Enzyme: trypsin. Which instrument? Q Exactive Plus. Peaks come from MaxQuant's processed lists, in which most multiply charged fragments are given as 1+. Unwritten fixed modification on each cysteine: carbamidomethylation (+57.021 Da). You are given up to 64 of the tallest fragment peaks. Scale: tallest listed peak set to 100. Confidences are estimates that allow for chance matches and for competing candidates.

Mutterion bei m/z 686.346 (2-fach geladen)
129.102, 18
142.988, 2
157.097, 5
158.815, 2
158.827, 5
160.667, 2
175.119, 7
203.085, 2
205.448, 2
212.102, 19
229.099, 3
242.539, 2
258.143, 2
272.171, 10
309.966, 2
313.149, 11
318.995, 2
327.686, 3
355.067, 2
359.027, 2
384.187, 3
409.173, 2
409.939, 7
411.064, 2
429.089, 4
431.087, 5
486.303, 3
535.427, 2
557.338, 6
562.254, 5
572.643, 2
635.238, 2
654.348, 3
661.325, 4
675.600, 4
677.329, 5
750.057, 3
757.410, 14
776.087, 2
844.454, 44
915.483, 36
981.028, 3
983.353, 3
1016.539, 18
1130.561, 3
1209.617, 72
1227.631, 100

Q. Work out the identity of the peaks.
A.
175.119  y1 +R
272.171  y2 +P
486.303  y4 +TL
557.338  y5 +A
757.410  y7 +AE
844.454  y8 +S
915.483  y9 +A
1016.539  y10 +T
1130.561  y11 +N
1227.631  y12 +P
1209.617  y12-18
677.329  p-18^2
212.102  int PN
313.149  int PNT
384.187  int PNTA

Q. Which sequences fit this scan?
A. GSPNTASAEATLPR - high, 99%

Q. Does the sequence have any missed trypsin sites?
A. No.

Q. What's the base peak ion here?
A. m/z: 1227.631 | Ion: y12 | Description: the last 12 residues (PNTASAEATLPR), charge 1+

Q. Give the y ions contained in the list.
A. y1, y2, y4, y5, y7, y8, y9, y10, y11 and y12.

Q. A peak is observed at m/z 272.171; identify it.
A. The ion y2 accounts for m/z 272.171: the last 2 residues (PR), charge 1+.